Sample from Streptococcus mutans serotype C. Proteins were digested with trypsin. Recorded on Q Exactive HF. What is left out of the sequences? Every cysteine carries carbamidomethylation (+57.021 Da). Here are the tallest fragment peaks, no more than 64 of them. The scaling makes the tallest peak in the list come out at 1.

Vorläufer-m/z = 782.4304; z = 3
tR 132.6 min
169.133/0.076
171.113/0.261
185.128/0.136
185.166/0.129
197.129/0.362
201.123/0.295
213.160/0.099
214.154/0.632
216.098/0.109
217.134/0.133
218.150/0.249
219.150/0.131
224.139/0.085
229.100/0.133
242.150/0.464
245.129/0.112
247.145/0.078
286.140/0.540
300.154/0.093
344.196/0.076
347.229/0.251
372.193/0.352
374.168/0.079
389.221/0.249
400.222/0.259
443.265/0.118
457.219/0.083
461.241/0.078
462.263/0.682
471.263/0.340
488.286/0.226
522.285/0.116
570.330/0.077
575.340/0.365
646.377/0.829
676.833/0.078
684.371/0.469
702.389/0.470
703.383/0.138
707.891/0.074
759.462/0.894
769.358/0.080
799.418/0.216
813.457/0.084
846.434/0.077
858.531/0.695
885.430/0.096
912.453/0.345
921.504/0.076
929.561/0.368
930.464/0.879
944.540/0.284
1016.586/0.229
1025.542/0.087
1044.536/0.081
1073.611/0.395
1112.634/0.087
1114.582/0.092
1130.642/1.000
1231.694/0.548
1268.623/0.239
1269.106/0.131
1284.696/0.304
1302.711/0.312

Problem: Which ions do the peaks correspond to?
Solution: 347.23: y3 +SLK, 462.26: y4 +D, 575.34: y5 +I, 646.38: y6 +A, 759.46: y7 +L, 858.53: y8 +V, 929.56: y9 +A, 1016.59: y10 +S, 1073.61: y11 +G, 1130.64: y12 +G, 1231.69: y13 +T, 1302.71: y14 +A, 242.15: b2 +QI, 389.22: b3 +F, 488.29: b4 +V, 702.39: b6 +VD, 930.46: b8 +PM, 1114.58: b10 +LA, 1112.63: y12-H2O, 1284.70: y14-H2O, 813.46: y17-H2O 2+, 224.14: b2-H2O, 372.19: b3-NH3, 471.26: b4-NH3, 570.33: b5-NH3, 684.37: b6-H2O, 912.45: b8-H2O, 1025.54: b9-H2O, 214.15: a2, 171.11: int. AV, 185.13: int. LA, 185.17: int. VL-CO, 201.12: int. SL, 213.16: int. VL, 216.10: int. TGG, 219.15: int. FV-CO, 229.10: int. PM, 245.13: int. ML, 247.15: int. FV, 300.15: int. AID, 461.24: int. FVVD

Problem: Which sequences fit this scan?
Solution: QIFVVDPMLATGGSAVLAIDSLK (almost certain, 99%)